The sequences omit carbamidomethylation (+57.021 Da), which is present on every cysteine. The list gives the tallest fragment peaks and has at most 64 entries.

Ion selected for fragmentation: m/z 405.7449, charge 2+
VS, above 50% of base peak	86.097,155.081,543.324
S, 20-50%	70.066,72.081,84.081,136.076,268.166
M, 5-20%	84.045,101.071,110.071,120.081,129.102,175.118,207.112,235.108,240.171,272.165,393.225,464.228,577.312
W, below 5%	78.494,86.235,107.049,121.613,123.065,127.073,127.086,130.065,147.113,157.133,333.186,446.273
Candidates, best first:
  PGIPIGTR (confidence 0.98)
Molecular formula: C36H63N11O10
Calculated monoisotopic mass: 809.4759 Da
Mass error: -0.9 ppm
Share of listed intensity explained: 60%
Backbone bonds with an ion: 5 of 7
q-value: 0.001
Peptide ends: one end was not made by the enzyme
Assigned peaks: {"y1": 175.118, "y3": 333.186, "y4": 446.273, "y5": 543.324, "y5^2": 272.165, "b2": 155.081, "b3": 268.166, "a2": 127.086, "a3": 240.171, "imm(P)": 70.066, "imm(L/I)": 86.097}

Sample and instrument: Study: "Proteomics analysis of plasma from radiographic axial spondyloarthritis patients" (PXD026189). Sample species: Homo sapiens. Experimental condition: material: depleted plasma; treatment: adalimumab; clinical group: axial spondyloarthritis, non-responder. The proteins had been digested by trypsin. Instrument | Q Exactive HF.